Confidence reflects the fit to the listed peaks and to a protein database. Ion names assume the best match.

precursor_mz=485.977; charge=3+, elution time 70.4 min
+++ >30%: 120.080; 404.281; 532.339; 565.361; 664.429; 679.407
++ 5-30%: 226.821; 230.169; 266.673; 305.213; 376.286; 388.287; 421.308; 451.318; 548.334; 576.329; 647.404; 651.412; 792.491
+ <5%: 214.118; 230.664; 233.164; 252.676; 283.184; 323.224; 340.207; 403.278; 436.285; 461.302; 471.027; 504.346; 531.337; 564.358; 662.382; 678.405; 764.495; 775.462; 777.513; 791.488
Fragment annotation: 451.318 -> y(1), 565.361 -> y(2), 283.184 -> y(2)^2, 664.429 -> y(3), 777.513 -> y(4), 404.281 -> b(1), 532.339 -> b(2), 679.407 -> b(3), 792.491 -> b(4), 548.334 -> y(2)-NH3, 647.404 -> y(3)-NH3, 662.382 -> b(3)-NH3, 775.462 -> b(4)-NH3, 376.286 -> a(1), 504.346 -> a(2), 651.412 -> a(3), 764.495 -> a(4), 214.118 -> internal VN, 120.080 -> Imm-F, 305.213 -> whole tag
First choice: (+304.21)-VQFIVNK(+304.21)
ID confidence: confident, 99%
Formula: C56[13C]14H116N12[15N]4O16
Explained intensity: 86%
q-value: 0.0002
From protein: Bdellovibrio beta-sandwich domain-containing protein (Bd1859, Q6MLZ4)

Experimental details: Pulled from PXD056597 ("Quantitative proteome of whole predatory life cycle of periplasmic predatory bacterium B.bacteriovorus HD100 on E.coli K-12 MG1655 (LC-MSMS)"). The specimen is from Bdellovibrio bacteriovorus HD100. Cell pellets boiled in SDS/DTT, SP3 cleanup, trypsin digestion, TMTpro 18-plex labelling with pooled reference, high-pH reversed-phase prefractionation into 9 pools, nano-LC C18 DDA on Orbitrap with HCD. Sample details: strain: HD100 and K-12 MG1655; material: cell pellet; genotype: wild type; medium: Ca/HEPES buffer. The proteins were cleaved with trypsin. Tandem mass spectra were obtained on Orbitrap Fusion Lumos.